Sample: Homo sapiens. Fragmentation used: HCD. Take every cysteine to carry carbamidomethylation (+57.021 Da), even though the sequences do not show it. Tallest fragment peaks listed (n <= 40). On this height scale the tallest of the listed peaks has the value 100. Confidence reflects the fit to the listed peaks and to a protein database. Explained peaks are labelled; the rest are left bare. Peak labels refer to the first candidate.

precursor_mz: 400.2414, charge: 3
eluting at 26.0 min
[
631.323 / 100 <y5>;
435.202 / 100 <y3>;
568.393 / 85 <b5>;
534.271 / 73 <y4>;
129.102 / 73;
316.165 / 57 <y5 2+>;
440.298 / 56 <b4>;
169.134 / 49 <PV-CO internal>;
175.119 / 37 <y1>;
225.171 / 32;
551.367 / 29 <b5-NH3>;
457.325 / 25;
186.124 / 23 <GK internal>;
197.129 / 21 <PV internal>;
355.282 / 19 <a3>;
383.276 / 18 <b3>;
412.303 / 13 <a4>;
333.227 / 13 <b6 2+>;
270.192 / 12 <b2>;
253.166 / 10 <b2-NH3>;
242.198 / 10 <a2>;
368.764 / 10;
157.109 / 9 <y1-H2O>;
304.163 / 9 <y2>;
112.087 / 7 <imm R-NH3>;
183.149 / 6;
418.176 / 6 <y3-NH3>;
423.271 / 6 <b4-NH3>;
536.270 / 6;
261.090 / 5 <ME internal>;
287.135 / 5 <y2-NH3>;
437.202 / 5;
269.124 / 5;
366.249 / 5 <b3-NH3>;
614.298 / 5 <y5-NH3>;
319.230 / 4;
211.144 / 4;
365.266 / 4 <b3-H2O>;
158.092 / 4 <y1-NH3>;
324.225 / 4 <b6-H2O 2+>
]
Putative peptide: RILGKPVMER [0.99]
Theoretical neutral mass: 1197.7016 Da
Backbone bonds with an ion: 8 of 9
Measured neutral mass: 1197.702 Da
Residues the ladder does not order: R1-I2